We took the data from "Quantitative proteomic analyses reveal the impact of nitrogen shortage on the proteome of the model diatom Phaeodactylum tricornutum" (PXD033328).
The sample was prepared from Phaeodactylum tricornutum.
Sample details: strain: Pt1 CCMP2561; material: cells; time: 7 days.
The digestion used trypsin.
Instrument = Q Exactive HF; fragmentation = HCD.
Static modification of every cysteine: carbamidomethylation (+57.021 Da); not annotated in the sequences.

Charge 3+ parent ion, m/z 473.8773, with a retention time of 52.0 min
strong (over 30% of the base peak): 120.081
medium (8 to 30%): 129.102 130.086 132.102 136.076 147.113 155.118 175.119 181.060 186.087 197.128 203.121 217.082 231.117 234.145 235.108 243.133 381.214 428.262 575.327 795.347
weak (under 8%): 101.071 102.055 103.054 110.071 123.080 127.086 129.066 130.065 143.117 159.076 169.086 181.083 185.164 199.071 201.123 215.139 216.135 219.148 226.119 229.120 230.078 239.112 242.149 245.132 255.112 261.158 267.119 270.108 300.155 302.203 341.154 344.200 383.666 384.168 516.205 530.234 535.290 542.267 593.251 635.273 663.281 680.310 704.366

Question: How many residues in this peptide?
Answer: It has 11 residues.

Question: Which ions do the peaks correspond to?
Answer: 102.055 E immonium, 120.081 F immonium, 129.102 y1-H2O, 130.086 y1-NH3, 147.113 y1, 216.135 y2-H2O, 217.082 a2, 234.145 y2, 381.214 y3, 516.205 b4, 593.251 y5-NH3

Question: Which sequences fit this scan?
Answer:
* DEDRFFNDFSK (99%)

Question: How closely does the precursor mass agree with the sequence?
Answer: Against the calculated m/z of 473.8774, the error is -0.1 ppm.

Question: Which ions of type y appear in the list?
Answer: y1, y2 and y3.